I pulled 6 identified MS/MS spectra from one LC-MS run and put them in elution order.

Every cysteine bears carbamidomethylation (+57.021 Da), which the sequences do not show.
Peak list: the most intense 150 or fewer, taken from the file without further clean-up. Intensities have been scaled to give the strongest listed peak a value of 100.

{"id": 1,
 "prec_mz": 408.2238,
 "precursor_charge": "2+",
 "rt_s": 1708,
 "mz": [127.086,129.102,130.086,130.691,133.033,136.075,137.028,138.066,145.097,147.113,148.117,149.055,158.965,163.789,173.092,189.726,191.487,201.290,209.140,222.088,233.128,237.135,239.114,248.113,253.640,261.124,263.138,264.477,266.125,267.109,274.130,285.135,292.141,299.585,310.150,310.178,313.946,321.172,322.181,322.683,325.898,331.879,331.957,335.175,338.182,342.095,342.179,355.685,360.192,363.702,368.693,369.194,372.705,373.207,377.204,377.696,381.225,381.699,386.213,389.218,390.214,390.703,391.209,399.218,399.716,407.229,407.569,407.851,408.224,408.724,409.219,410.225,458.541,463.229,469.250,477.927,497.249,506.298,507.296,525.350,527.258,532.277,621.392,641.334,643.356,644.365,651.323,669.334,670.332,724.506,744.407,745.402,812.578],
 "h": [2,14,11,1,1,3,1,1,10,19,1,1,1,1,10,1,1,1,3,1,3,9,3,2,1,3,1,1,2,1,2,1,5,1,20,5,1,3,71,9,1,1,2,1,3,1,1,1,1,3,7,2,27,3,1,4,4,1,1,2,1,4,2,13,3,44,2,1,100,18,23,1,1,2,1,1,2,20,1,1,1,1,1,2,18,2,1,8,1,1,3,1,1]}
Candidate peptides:
1. ATHVPYK (probable)
Interpreted peaks:
y1-H2O	129.102
y1-NH3	130.086
Imm-Y	136.075
a2	145.097
y1	147.113
y1 iso1	148.117
b2	173.092
internal-HV-CO	209.140
internal-PY-CO	233.128
internal-HV	237.135
internal-TH	239.114
b5^2+	253.640
internal-PY	261.124
b3-H2O	292.141
b3	310.150
y2	310.178
y5^2+	322.181
y5^2+ iso1	322.683
b6^2+	335.175
internal-THV	338.182
internal-VPY	360.192
y6-H2O^2+	363.702
y6^2+	372.705
y6^2+ iso1	373.207
y3-H2O	389.218
prec-H2O^2+	399.218
prec-H2O^2+ iso1	399.716
prec^2+	408.224
prec^2+ iso1	408.724
internal-HVPY	497.249
y4	506.298
y5	643.356
y5 iso1	644.365
b6-H2O	651.323
b6	669.334
b6 iso1	670.332
y6	744.407

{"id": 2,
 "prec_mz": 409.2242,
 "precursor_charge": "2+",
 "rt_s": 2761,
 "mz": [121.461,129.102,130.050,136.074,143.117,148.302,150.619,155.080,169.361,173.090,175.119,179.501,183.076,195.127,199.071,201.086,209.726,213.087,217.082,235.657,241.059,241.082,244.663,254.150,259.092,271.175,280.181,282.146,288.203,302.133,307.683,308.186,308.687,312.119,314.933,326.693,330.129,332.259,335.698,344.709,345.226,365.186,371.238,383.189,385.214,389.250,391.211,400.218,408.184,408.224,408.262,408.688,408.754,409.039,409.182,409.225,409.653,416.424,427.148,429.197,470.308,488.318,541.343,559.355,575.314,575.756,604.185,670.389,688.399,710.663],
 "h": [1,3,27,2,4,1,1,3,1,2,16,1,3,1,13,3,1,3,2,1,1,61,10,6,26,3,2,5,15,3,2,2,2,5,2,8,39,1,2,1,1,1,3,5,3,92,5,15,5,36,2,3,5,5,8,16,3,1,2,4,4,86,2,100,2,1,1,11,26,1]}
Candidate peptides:
1. (ac)-SEAVTIR (confident)
Interpreted peaks:
b1	130.050
internal-EA-CO	173.090
y1	175.119
internal-EA-H2O	183.076
internal-EA	201.086
y4-H2O^2+	235.657
b2-H2O	241.082
y4^2+	244.663
b2	259.092
y2-NH3	271.175
y5^2+	280.181
y2	288.203
a3	302.133
b3-H2O	312.119
b3	330.129
y6-H2O^2+	335.698
y3-H2O	371.238
y3	389.250
prec-H2O^2+	400.218
prec^2+	409.225
b4	429.197
y4-H2O	470.308
y4	488.318
y5-H2O	541.343
y5	559.355
y6-H2O	670.389
y6	688.399

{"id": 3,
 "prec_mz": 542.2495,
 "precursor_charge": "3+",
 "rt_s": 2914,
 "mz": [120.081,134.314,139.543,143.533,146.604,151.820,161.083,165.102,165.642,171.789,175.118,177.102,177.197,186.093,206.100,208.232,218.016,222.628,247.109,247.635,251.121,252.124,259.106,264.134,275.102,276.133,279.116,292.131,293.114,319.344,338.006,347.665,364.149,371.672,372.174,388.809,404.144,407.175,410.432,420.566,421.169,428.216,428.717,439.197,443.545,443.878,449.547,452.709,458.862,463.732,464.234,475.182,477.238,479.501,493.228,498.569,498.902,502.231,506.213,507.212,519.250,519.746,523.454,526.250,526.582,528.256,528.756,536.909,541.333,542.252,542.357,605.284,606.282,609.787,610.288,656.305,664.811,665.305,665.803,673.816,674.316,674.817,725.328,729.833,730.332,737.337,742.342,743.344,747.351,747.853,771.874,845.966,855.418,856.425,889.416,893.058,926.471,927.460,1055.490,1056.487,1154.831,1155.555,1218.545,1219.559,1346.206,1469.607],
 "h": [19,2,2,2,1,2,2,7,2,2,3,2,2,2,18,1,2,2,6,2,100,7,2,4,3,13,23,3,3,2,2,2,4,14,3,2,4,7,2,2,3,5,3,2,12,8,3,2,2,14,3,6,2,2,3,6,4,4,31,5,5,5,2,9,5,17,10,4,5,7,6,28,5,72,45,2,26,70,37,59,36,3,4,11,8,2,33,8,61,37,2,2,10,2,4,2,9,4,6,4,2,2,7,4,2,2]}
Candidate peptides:
1. MFQYEALHVGCNR (confident)
Interpreted peaks:
Imm-F	120.081
y1	175.118
a2	251.121
a2 iso1	252.124
internal-QY-CO	264.134
internal-YE-H2O	275.102
internal-FQ	276.133
b2	279.116
internal-QY	292.131
internal-YE	293.114
internal-YEA	364.149
y6^2+	371.672
y6^2+ iso1	372.174
b3	407.175
internal-QYE	421.169
y7^2+	428.216
y7^2+ iso1	428.717
internal-FQY	439.197
y11^3+	449.547
y8^2+	463.732
y8^2+ iso1	464.234
y12^3+	498.569
y12^3+ iso1	498.902
b8-NH3^2+	502.231
y4	506.213
y4 iso1	507.212
y9-H2O^2+	519.250
y9-H2O^2+ iso1	519.746
y9^2+	528.256
y9^2+ iso1	528.756
prec^3+	542.252
y5	605.284
y5 iso1	606.282
y10^2+	609.787
y10^2+ iso1	610.288
y11-H2O^2+	664.811
y11-NH3^2+	665.305
y11-NH3^2+ iso1	665.803
y11^2+	673.816
y11^2+ iso1	674.316
y11^2+ iso2	674.817
y6-NH3	725.328
y6	742.342
y6 iso1	743.344
y12^2+	747.351
y12^2+ iso1	747.853
y7	855.418
y7 iso1	856.425
y8	926.471
y9	1055.490
y9 iso1	1056.487
y10	1218.545
y10 iso1	1219.559

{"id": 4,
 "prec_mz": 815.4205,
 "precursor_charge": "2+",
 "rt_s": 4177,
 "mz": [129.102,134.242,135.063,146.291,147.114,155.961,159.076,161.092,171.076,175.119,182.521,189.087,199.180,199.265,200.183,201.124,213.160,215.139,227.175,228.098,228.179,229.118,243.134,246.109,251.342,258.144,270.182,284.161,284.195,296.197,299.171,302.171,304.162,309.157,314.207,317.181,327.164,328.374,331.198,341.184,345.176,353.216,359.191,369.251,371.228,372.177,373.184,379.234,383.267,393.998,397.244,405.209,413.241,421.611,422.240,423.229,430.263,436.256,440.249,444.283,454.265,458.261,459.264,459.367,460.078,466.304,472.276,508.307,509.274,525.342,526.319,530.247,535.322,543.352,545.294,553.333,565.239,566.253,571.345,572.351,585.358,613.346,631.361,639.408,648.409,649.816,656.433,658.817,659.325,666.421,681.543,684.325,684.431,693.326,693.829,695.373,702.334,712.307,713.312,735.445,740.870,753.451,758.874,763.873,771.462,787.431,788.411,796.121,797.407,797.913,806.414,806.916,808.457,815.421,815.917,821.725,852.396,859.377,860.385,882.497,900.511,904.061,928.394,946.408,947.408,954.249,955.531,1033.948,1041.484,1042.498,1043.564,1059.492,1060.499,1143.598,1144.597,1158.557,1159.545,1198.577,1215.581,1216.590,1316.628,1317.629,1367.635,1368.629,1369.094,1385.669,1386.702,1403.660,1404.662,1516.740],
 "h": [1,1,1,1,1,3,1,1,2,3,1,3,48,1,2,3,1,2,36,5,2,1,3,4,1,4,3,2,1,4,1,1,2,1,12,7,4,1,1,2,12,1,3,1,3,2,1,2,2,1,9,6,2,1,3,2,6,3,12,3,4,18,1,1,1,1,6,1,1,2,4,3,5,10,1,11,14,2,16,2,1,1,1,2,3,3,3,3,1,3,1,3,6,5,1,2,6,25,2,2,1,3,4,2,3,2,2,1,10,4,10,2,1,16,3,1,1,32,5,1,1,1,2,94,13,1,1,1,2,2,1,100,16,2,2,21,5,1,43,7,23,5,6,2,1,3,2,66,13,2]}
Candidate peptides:
1. LLSTGVLSFFCTER (confident)
Interpreted peaks:
internal-TG	159.076
internal-ST-CO	161.092
internal-ST-H2O	171.076
y1	175.119
internal-ST	189.087
a2	199.180
a2 iso1	200.183
internal-LS	201.124
internal-VL	213.160
b2	227.175
internal-STG-H2O	228.098
b2 iso1	228.179
internal-STG	246.109
internal-TGV	258.144
internal-GVL	270.182
internal-LST-H2O	284.161
b3-H2O	296.197
internal-LST	302.171
y2	304.162
b3	314.207
internal-STGV	345.176
internal-LSTG	359.191
internal-TGVL	371.228
b4-H2O	397.244
y3	405.209
a5	444.283
b5-H2O	454.265
b5	472.276
y8^2+	530.247
a6	543.352
b6-H2O	553.333
y4	565.239
b6	571.345
b6 iso1	572.351
y11-H2O^2+	649.816
a7	656.433
y11^2+	658.817
y11^2+ iso1	659.325
b7-H2O	666.421
b7	684.431
y12-H2O^2+	693.326
y12-H2O^2+ iso1	693.829
y12^2+	702.334
y5	712.307
y5 iso1	713.312
b8-H2O	753.451
y13^2+	758.874
b8	771.462
prec-H2O^2+	806.414
prec-H2O^2+ iso1	806.916
prec^2+	815.421
prec^2+ iso1	815.917
y6	859.377
y6 iso1	860.385
b9-H2O	900.511
y7-H2O	928.394
y7	946.408
y7 iso1	947.408
y8-H2O	1041.484
y8	1059.492
y8 iso1	1060.499
y9	1158.557
y10	1215.581
y10 iso1	1216.590
y11	1316.628
y11 iso1	1317.629
y12	1403.660
y12 iso1	1404.662
y13	1516.740

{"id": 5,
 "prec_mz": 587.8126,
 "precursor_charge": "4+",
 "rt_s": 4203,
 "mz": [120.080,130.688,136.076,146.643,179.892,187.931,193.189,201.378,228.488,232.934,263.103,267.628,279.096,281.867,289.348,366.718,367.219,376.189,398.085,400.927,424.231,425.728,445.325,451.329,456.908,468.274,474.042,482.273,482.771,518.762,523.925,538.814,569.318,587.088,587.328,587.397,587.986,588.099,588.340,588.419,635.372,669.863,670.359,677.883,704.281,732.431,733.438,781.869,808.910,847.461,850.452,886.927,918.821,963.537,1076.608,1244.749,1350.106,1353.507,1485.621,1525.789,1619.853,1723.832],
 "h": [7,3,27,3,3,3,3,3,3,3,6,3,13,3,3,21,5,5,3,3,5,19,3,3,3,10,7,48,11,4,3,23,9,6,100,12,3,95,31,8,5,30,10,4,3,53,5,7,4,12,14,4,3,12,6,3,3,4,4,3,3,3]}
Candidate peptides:
1. THRLDLNILFDYDPDLFLK (probable)
Interpreted peaks:
Imm-F	120.080
Imm-Y	136.076
internal-FD	263.103
internal-DY	279.096
y6^2+	366.718
y6^2+ iso1	367.219
internal-LFD	376.189
y7^2+	424.231
b7^2+	425.728
b8^2+	482.273
b8^2+ iso1	482.771
b9^2+	538.814
y5	635.372
b11^2+	669.863
b11^2+ iso1	670.359
y6	732.431
y6 iso1	733.438
b13^2+	808.910
y7	847.461
b7	850.452
b8	963.537
b9	1076.608

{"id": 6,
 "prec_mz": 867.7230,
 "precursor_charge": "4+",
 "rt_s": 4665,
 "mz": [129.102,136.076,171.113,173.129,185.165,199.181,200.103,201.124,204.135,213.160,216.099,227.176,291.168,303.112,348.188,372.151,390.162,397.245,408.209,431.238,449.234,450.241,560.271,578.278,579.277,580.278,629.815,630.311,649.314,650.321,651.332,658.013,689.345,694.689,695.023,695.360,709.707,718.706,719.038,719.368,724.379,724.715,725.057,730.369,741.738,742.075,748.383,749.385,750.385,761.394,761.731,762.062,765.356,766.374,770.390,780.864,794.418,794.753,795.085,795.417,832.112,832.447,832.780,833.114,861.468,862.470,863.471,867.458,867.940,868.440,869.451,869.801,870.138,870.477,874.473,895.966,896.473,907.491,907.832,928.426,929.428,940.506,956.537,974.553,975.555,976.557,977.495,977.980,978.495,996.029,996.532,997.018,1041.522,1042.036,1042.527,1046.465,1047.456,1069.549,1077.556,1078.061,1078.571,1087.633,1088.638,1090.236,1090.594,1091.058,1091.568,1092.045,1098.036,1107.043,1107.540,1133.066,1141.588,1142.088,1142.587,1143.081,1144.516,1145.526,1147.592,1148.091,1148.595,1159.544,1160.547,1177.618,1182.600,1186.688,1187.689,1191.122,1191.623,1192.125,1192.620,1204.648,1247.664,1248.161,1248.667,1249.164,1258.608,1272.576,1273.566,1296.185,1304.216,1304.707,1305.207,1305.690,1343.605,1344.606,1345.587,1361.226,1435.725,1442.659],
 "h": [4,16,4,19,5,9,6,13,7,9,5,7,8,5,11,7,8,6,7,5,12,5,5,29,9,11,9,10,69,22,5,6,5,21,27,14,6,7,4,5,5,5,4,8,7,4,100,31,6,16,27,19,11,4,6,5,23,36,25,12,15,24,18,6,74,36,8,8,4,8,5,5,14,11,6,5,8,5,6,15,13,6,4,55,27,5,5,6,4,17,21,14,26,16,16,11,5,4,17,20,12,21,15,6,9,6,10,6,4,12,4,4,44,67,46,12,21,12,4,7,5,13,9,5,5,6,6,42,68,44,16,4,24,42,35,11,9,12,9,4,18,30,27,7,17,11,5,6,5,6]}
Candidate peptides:
1. SLPVYQYKDDLLKAINEYQVLLIVAETGSGK (confident)
Interpreted peaks:
y1-H2O	129.102
Imm-Y	136.076
internal-VA	171.113
a2	173.129
internal-VL-CO	185.165
internal-LL-CO	199.181
b2	201.124
y2	204.135
internal-VL	213.160
internal-LL	227.176
y3	291.168
y4	348.188
b4	397.245
y9^2+	431.238
y5	449.234
y5 iso1	450.241
y6-H2O	560.271
y6	578.278
y6 iso1	579.277
y7	649.314
y7 iso1	650.321
b18^3+	718.706
b18^3+ iso1	719.038
b18^3+ iso2	719.368
y8-H2O	730.369
y8	748.383
y8 iso1	749.385
y8 iso2	750.385
b19^3+	761.394
b19^3+ iso1	761.731
b19^3+ iso2	762.062
b20^3+	794.418
b20^3+ iso1	794.753
b20^3+ iso2	795.085
b20^3+ iso3	795.417
b21^3+	832.112
b21^3+ iso1	832.447
b21^3+ iso2	832.780
b21^3+ iso3	833.114
y9	861.468
y9 iso1	862.470
y9 iso2	863.471
b22^3+	869.801
b22^3+ iso1	870.138
b22^3+ iso2	870.477
b15^2+	874.473
b23^3+	907.491
b23^3+ iso1	907.832
y10-H2O	956.537
y10	974.553
y10 iso1	975.555
y10 iso2	976.557
b17^2+	996.029
b17^2+ iso1	996.532
b18^2+	1077.556
b18^2+ iso1	1078.061
b18^2+ iso2	1078.571
y11	1087.633
y11 iso1	1088.638
b19-NH3^2+	1133.066
b19^2+	1141.588
b19^2+ iso1	1142.088
b19^2+ iso2	1142.587
b19^2+ iso3	1143.081
y12	1186.688
y12 iso1	1187.689
b20^2+	1191.122
b20^2+ iso1	1191.623
b20^2+ iso2	1192.125
b20^2+ iso3	1192.620
b21^2+	1247.664
b21^2+ iso1	1248.161
b21^2+ iso2	1248.667
b21^2+ iso3	1249.164
b22^2+	1304.216
b22^2+ iso1	1304.707
b22^2+ iso2	1305.207

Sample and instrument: Organism(s): Schizosaccharomyces pombe. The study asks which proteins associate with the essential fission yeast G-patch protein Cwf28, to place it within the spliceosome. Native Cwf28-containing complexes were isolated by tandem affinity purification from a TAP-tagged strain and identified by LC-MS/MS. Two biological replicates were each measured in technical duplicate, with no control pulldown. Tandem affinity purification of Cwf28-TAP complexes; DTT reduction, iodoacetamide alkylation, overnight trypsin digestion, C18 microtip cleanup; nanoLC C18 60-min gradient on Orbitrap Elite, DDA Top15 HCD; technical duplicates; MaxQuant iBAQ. Sample conditions: strain: h- cwf28-TAP::KanMX4; genotype: Cwf28 C-terminally TAP-tagged; material: tandem affinity purification eluate from cells; treatment: bait: Cwf28-TAP; medium: YE + 5S, 32 °C; extract: tandem affinity purification, tryptic digest. Proteolysis was carried out with trypsin. Mass spectrometer LTQ Orbitrap Elite, fragmentation HCD.